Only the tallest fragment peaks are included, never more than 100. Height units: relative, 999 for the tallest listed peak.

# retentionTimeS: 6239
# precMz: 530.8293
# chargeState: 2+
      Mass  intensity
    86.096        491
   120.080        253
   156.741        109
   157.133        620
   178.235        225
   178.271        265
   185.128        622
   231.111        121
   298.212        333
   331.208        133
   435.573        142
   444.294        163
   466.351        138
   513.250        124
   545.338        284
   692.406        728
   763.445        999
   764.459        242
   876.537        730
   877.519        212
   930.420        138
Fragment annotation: 545.338: y4; 692.406: y5 +F; 763.445: y6 +A; 876.537: y7 +L; 185.128: b2 +AI; 298.212: b3 +L; 157.133: a2; 86.096: immonium L/I; 120.080: immonium F
First choice: AILAFLREK [0.99]
Mods: none; Monoisotopic mass: 1059.6441 Da; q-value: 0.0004; Order taken from the database: A1-I2, L6-K9

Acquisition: Experimental condition: organism: Saccharomyces cerevisiae. Peptides were generated by digestion with trypsin. Ion dissociation was performed by HCD.